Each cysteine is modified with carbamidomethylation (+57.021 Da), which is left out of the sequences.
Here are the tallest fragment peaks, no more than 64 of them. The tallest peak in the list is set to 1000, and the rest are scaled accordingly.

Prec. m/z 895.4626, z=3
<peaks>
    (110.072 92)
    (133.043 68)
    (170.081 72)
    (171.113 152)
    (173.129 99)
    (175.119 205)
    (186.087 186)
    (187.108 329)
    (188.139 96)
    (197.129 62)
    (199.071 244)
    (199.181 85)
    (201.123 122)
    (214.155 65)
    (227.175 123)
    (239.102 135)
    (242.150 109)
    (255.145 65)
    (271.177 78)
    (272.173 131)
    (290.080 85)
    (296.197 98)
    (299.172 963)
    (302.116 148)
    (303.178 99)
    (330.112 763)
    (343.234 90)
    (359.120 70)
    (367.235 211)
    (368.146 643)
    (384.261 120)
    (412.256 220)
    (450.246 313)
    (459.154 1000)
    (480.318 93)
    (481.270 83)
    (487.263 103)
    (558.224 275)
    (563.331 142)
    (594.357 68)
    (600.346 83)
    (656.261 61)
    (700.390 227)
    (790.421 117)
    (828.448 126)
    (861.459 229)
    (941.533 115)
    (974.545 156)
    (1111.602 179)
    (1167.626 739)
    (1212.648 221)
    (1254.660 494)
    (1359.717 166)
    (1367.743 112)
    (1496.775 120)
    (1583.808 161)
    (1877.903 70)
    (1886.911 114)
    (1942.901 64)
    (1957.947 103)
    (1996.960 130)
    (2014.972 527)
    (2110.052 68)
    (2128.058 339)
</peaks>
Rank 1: LGQLLSIQDDSM[Oxidation]ISPELQHIFQR
Assignment confidence: 99%
Molecular formula: C117H190N32O38S; Theoretical neutral mass: 2683.3640 Da; Mass error: +0.8 ppm; Explained intensity: 36%; Bonds covered: 13 of 22; Order not fixed by the main ion series: L1-G2, L5-M12, P15-E16
Fragment annotation:
<peaks>
    (110.072 92) H immonium
    (133.043 68) ?
    (170.081 72) ?
    (171.113 152) b2
    (173.129 99) ?
    (175.119 205) y1
    (186.087 186) ?
    (187.108 329) ?
    (188.139 96) ?
    (197.129 62) ?
    (199.071 244) ?
    (199.181 85) ?
    (201.123 122) ?
    (214.155 65) ?
    (227.175 123) ?
    (239.102 135) ?
    (242.150 109) ?
    (255.145 65) ?
    (271.177 78) a3
    (272.173 131) ?
    (290.080 85) ?
    (296.197 98) ?
    (299.172 963) b3
    (302.116 148) ?
    (303.178 99) y2
    (330.112 763) ?
    (343.234 90) ?
    (359.120 70) int(QDD)
    (367.235 211) ?
    (368.146 643) ?
    (384.261 120) a4
    (412.256 220) b4
    (450.246 313) y3
    (459.154 1000) ?
    (480.318 93) ?
    (481.270 83) ?
    (487.263 103) ?
    (558.224 275) ?
    (563.331 142) y4
    (594.357 68) b6-18
    (600.346 83) ?
    (656.261 61) ?
    (700.390 227) y5
    (790.421 117) ?
    (828.448 126) y6
    (861.459 229) ?
    (941.533 115) y7
    (974.545 156) ?
    (1111.602 179) ?
    (1167.626 739) y9
    (1212.648 221) ?
    (1254.660 494) y10
    (1359.717 166) ?
    (1367.743 112) y11
    (1496.775 120) y12-18
    (1583.808 161) y13-18
    (1877.903 70) ?
    (1886.911 114) ?
    (1942.901 64) y16-17
    (1957.947 103) ?
    (1996.960 130) ?
    (2014.972 527) ?
    (2110.052 68) ?
    (2128.058 339) ?
</peaks>

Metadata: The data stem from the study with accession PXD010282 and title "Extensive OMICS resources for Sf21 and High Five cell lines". Organisms in this study: Spodoptera frugiperda and Trichoplusia ni. Recorded for this sample: strain: Sf21; material: cells; extract: tryptic peptides, high pH reversed-phase prefractionated; method: MaxQuant Andromeda peak list, HCD FTMS. The protease here was trypsin. Charge deconvolution was applied to those fragments whose charge was readable.